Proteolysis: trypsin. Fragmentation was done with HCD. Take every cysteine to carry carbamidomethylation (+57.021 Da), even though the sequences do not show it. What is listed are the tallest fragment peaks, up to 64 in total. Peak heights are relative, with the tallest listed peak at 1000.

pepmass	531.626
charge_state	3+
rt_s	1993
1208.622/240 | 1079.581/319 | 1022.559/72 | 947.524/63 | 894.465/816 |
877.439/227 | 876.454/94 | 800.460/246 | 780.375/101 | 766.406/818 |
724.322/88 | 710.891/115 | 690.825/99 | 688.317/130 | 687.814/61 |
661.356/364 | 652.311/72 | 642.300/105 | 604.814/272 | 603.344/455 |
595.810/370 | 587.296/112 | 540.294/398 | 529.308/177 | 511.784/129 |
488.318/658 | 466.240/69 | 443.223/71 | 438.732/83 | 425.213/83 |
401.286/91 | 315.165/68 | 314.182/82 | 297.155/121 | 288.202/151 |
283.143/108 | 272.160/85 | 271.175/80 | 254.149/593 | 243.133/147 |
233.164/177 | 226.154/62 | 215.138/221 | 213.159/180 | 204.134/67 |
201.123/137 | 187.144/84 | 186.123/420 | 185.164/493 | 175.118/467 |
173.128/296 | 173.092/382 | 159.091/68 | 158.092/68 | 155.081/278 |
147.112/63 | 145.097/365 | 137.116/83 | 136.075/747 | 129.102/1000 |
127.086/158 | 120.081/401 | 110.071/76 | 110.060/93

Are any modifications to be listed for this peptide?
No reportable modification.

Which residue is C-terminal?
Arginine, R.

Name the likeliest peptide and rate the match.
{"ATVIEGKQYDSILR": "99%"}

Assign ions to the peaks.
175.118 = y_1; 288.202 = y_2; 401.286 = y_3; 488.318 = y_4; 603.344 = y_5; 766.406 = y_6; 894.465 = y_7; 1022.559 = y_8; 511.784 = y_8++; 1079.581 = y_9; 540.294 = y_9++; 1208.622 = y_10; 604.814 = y_10++; 661.356 = y_11++; 710.891 = y_12++; 173.092 = b_2; 272.160 = b_3; 158.092 = y_1-NH3; 271.175 = y_2-NH3; 876.454 = y_7-H2O; 877.439 = y_7-NH3; 438.732 = y_7-H2O++; 595.810 = y_10-H2O++; 155.081 = b_2-H2O; 254.149 = b_3-H2O; 145.097 = a_2; 173.128 = int. TV-CO; 185.164 = int. VI-CO; 186.123 = int. GK; 201.123 = int. TV; 213.159 = int. VI; 215.138 = int. IE-CO; 243.133 = int. IE; 297.155 = int. EGK-H2O; 314.182 = int. GKQ; 315.165 = int. EGK; 443.223 = int. EGKQ; 136.075 = immonium Y